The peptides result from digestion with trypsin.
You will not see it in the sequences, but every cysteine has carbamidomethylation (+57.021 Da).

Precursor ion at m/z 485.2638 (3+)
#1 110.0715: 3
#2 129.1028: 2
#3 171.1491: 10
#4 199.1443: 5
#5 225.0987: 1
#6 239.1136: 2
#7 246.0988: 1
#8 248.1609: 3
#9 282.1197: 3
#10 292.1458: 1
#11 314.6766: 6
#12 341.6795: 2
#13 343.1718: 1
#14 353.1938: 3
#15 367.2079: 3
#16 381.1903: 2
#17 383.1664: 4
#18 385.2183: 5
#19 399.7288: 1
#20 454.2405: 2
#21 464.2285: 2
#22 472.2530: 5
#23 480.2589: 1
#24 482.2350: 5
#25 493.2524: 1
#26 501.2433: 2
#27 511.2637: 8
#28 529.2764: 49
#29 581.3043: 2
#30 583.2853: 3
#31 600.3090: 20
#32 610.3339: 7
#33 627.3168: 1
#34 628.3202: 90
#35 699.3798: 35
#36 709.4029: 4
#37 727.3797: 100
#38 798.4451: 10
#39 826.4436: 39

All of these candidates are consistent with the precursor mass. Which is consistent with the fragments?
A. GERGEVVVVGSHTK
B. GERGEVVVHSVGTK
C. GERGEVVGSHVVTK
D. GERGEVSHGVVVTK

A. b and y ions with a match: 8 for A, 5 for B, 3 for C and 2 for D.

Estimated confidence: 99%
Ions assigned: 110.07 (imm H), 129.10 (y1-18), 171.15 (int. VV-28), 199.14 (int. VV), 225.10 (int. SH), 239.11 (int. HT), 248.16 (y2), 282.12 (int. GSH), 314.68 (y6^2+), 343.17 (b3), 367.21 (y3-18), 381.19 (int. VGSH), 383.17 (b4-17), 385.22 (y3), 454.24 (y4-18), 472.25 (y4), 511.26 (y5-18), 529.28 (y5), 610.33 (y6-18), 699.38 (a7), 709.40 (y7-18), 727.38 (b7), 798.45 (a8), 826.44 (b8)